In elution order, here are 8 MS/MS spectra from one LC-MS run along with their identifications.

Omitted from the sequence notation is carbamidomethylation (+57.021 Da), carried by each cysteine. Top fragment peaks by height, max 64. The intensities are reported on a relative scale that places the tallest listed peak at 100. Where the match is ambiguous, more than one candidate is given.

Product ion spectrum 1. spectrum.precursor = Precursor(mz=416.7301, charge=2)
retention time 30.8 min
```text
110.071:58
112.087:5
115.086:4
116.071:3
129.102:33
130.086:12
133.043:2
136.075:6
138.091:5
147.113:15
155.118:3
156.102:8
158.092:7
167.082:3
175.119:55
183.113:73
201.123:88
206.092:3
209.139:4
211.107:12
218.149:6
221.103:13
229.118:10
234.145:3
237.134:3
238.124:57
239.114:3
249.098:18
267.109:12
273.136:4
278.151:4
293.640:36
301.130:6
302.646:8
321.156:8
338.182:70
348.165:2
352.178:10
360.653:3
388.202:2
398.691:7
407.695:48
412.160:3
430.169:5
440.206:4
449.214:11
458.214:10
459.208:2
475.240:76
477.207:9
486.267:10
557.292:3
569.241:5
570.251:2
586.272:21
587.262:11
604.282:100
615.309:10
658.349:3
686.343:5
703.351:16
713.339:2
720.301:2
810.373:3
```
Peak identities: immonium R-NH3 (112.087), y(1)-H2O (129.102), y(1)-NH3 (130.086), y(1) (147.113), y(2)-NH3 (201.123), y(2) (218.149), y(5)-H2O²⁺ (273.136), b(4) (486.267), b(5) (615.309), y(6)-H2O (658.349), b(6) (686.343)
Best hit: RLTDEAK (85%)
Modifications: none
Calculated mass: 831.4450 Da
Source protein: Lymphokine-activated killer T-cell-originated protein kinase (Pbk, Q9JJ78)
Organism: Mus musculus

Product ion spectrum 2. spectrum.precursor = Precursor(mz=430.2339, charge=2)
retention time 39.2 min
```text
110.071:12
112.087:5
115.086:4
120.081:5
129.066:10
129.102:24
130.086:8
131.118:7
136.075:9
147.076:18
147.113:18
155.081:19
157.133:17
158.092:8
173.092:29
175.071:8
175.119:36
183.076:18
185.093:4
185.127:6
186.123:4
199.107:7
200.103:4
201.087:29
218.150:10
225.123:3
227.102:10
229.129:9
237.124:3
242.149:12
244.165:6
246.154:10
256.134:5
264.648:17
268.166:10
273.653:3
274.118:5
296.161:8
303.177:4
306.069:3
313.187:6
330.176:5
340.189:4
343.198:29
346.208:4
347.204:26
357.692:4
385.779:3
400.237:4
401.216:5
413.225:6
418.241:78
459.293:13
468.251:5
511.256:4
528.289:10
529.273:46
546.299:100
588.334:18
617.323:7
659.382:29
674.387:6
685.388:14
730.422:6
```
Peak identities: immonium R-NH3 (112.087), internal AI-CO (157.133), y(1)-NH3 (158.092), a(2) (173.092), y(1) (175.119), b(2)-H2O (183.076), internal AI (185.127), internal QA (200.103), b(2) (201.087), y(2)-NH3 (229.129), internal IQ (242.149), y(2) (246.154), y(5)-H2O²⁺ (264.648), y(5)²⁺ (273.653), b(3)-H2O (296.161), internal AIQ (313.187), y(3)-NH3 (330.176), y(3) (347.204), y(4)-NH3 (401.216), y(4) (418.241), y(5)-H2O (528.289), y(5)-NH3 (529.273), y(5) (546.299), y(6) (659.382), y(7) (730.422)
Best hit: EAIQATAR (99%)
Modifications: none
Calculated mass: 858.4559 Da

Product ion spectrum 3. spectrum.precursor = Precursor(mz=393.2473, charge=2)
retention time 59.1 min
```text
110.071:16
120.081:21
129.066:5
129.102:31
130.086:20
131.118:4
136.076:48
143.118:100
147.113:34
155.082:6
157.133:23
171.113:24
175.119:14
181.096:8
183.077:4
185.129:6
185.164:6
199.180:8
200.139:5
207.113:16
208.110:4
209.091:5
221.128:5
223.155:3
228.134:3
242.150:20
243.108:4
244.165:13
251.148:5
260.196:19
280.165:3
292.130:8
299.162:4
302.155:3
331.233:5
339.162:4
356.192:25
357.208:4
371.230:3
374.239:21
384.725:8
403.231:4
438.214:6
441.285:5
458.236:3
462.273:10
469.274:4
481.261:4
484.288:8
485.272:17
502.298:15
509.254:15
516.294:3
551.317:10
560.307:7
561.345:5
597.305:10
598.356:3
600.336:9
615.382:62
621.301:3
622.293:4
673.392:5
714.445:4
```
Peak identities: y(1)-H2O (129.102), y(1)-NH3 (130.086), a(2) (143.118), y(1) (147.113), b(2) (171.113), internal NL-CO (200.139), internal NL (228.134), internal LQ (242.150), internal QN (243.108), y(2) (260.196), internal LQN (356.192), y(3)-NH3 (357.208), y(3) (374.239), internal LQNL (469.274), y(4)-H2O (484.288), y(4)-NH3 (485.272), y(4) (502.298), y(5)-NH3 (598.356), y(5) (615.382), y(6) (714.445)
Best hit: AVLQNLK (99%)
Modifications: none
Calculated mass: 784.4807 Da
Source protein: Tyrosine-protein phosphatase non-receptor type 23 (Ptpn23, Q6PB44)
Organism: Mus musculus

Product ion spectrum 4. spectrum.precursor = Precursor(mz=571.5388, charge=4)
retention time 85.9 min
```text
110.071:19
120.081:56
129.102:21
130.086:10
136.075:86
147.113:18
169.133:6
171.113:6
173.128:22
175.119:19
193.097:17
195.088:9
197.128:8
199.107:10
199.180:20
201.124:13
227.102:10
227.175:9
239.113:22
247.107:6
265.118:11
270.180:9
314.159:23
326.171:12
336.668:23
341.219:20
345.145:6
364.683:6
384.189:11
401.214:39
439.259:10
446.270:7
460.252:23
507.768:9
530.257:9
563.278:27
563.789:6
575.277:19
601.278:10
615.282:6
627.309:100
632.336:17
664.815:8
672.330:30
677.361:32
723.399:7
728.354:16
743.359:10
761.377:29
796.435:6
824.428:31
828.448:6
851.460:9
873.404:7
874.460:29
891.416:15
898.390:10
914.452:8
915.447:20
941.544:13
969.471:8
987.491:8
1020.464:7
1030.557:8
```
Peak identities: immonium H (110.071), immonium Y (136.075), y(1) (175.119), y(6)²⁺ (336.668), y(4) (460.252), y(5) (575.277), b(12)²⁺ (615.282), b(13)²⁺ (664.815), y(6) (672.330), y(7) (743.359)
Best hit: SGYQQAASEHGLVVIAPDTSPR (90%)
Modifications: none
Calculated mass: 2282.1291 Da
Source protein: S-formylglutathione hydrolase (Esd, Q9R0P3)
Organism: Mus musculus
Probably mixed in: LGVLEADSAIR, 2+, precursor 572.32. Ions: b(2) (171.113), b(3) (270.180), y(4) (446.270), y(6) (632.336), y(7) (761.377), y(8) (874.460), y(10) (1030.557)

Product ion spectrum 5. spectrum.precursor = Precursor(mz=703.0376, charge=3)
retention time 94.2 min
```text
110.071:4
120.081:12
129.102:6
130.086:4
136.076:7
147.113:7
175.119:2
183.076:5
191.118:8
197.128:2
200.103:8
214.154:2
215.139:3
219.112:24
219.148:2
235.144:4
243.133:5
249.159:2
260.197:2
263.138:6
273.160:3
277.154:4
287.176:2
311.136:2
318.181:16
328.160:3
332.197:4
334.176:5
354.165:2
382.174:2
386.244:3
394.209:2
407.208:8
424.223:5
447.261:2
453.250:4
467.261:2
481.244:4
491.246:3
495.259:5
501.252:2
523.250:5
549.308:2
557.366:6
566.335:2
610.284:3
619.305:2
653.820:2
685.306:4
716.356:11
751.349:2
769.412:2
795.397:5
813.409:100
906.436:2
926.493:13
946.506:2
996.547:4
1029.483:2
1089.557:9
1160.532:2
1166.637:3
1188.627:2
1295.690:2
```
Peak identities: immonium H (110.071), y(1)-H2O (129.102), y(1)-NH3 (130.086), y(1) (147.113), b(2)-NH3 (183.076), b(2) (200.103), y(2) (260.197), b(3)-NH3 (311.136), b(3) (328.160), b(4)-NH3 (424.223), y(5) (557.366), y(14)²⁺ (769.412), y(9) (996.547), y(12) (1295.690)
Best hit: AQQLELEEGLSSHQPSLIK (99%)
Modifications: none
Calculated mass: 2106.0957 Da
Source protein: Utrophin (Utrn, E9Q6R7)
Organism: Mus musculus
Probably mixed in: FAVYLPPQAESGK, 2+, precursor 703.87. Ions: b(2) (219.112), b(3) (318.181), b(4) (481.244), y(5) (491.246), y(6) (619.305), y(7) (716.356), y(8) (813.409), y(9) (926.493), y(10) (1089.557), y(11) (1188.627)

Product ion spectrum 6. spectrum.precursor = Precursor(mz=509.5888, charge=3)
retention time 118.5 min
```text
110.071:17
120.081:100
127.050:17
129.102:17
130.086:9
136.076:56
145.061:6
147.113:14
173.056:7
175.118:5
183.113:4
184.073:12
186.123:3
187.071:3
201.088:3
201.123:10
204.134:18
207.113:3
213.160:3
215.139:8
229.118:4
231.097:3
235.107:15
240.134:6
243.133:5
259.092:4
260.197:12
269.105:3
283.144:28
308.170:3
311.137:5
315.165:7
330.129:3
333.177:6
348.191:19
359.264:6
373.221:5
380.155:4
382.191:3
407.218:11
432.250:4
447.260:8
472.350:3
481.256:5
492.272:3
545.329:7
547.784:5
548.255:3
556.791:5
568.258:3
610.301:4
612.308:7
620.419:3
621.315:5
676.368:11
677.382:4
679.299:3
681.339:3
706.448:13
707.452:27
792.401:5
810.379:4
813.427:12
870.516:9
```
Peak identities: immonium H (110.071), y(1)-H2O (129.102), y(1)-NH3 (130.086), a(2) (145.061), y(1) (147.113), b(2) (173.056), y(2)-H2O (186.123), y(2) (204.134), internal AVH (308.170), y(3)-H2O (315.165), internal EEA (330.129), y(3) (333.177), internal HML (382.191), y(7)²⁺ (407.218), internal VHML (481.256), y(9)²⁺ (492.272), y(5) (545.329), y(10)-H2O²⁺ (547.784), b(10)²⁺ (548.255), y(10)²⁺ (556.791), y(11)-H2O²⁺ (612.308), y(11)²⁺ (621.315), y(6) (676.368), y(7) (813.427)
Best hit: GDLEEAVHMLVEGK (99%)
Modifications: none
Calculated mass: 1525.7446 Da
Source protein: CUE domain-containing protein 2 (Cuedc2, Q9CXX9)
Organism: Mus musculus

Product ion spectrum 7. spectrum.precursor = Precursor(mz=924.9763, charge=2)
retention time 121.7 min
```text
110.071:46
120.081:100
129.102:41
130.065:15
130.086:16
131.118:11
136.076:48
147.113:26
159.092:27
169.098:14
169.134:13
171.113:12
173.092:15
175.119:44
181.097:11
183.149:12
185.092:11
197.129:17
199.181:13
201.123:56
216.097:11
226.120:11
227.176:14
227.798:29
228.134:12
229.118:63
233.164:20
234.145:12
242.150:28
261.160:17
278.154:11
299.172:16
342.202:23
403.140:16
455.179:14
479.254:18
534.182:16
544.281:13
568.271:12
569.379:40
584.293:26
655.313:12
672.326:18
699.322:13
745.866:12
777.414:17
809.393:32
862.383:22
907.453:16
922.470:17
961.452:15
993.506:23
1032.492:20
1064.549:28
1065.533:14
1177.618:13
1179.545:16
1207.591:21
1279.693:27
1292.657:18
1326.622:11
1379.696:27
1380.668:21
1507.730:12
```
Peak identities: immonium H (110.071), immonium F (120.081), y(1)-H2O (129.102), y(1)-NH3 (130.086), immonium Y (136.076), y(1) (147.113), internal LI-CO (199.181), a(2) (201.123), internal QS (216.097), internal LI (227.176), b(2) (229.118), y(2) (234.145), internal IQ (242.150), b(3) (342.202), y(4) (544.281), y(5)-NH3 (655.313), b(6) (672.326), y(13)-NH3²⁺ (745.866), y(6) (809.393), y(7) (922.470), y(8) (993.506), y(9) (1064.549), b(11) (1177.618), y(11) (1292.657), y(12) (1379.696), y(13) (1507.730)
Best hit: DLIQSDIAALHQFYSK (99%)
Modifications: none
Calculated mass: 1847.9418 Da
Source protein: N-lysine methyltransferase SMYD2 (Smyd2, Q8R5A0)
Organism: Mus musculus

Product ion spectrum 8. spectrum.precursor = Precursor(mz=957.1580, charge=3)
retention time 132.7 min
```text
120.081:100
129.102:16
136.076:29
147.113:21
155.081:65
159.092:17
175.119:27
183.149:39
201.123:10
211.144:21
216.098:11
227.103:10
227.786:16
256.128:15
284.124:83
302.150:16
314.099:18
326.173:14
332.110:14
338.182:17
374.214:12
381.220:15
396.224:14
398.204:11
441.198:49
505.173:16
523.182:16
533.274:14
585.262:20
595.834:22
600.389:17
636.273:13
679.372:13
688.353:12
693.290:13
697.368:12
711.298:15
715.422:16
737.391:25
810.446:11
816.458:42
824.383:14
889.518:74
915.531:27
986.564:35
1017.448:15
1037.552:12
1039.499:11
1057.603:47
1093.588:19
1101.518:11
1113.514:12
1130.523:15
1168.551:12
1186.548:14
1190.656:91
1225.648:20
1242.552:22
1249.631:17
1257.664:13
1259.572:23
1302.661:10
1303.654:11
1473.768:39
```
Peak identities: immonium Y (136.076), y(1) (175.119), internal PLD (326.173), y(3) (374.214), internal PLDD (441.198), y(5) (600.389), y(7) (816.458), y(8) (915.531), y(9) (986.564), b(9) (1017.448), y(10) (1057.603), b(10)-NH3 (1113.514), b(10) (1130.523), b(11)-NH3 (1242.552), b(11) (1259.572)
Best hit: QGSLYHEMAIEPLDDIAAVTDILAQR (90%)
Modifications: none
Calculated mass: 2868.4328 Da
Source protein: Rhotekin (Rtkn, Q8C6B2)
Organism: Mus musculus
Probably mixed in: EM(+15.99)YTLGITNFPIPGEPGFPLNAIYAK, 3+, precursor 957.15. Ions: y(1) (147.113), b(6) (711.298), b(7) (824.383), y(8) (889.518), b(10) (1186.548), y(11) (1190.656), y(14) (1473.768)

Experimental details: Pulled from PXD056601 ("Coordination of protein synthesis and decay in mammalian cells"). The sample derives from Mus musculus. Peptides were produced with trypsin as the protease. Measured on Orbitrap Exploris 480 (HCD).